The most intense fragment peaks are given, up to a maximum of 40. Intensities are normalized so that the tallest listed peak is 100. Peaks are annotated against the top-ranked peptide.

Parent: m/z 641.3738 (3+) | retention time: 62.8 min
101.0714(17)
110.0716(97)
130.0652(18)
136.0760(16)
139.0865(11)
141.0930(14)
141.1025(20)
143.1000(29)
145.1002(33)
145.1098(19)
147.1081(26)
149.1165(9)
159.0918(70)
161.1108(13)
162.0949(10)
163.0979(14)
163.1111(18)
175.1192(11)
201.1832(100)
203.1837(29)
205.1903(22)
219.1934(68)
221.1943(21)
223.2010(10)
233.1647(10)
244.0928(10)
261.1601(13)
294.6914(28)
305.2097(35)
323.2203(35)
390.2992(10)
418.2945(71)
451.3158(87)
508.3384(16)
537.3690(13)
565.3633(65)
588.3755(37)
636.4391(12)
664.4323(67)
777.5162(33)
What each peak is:
101.0714,imm Q
110.0716,imm H
159.0918,imm W
244.0928,internal DQ
294.6914,y2++
305.2097,whole tag
390.2992,a1+
418.2945,b1+
451.3158,y1+
537.3690,a2+
565.3633,b2+
588.3755,y2+
636.4391,a3+
664.4323,b3+
777.5162,b4+
Suggested sequence: [iTRAQ8plex]-LFVLWDQQHK[iTRAQ8plex], very high, 99%
Elemental formula: C77[13C]14H140N22[15N]2O21
Theoretical neutral mass: 1921.1035 Da
From protein: Plasma protease C1 inhibitor (SERPING1, P05155)
Location: 478-487
Precursor neutral mass: 1921.100 Da
Order not fixed by the main ion series: W5-Q8

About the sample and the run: Source species: Homo sapiens. Recorded for this sample: material: uterosacral ligament connective tissue. Protein cleavage by trypsin. The peptides were measured on Q Exactive.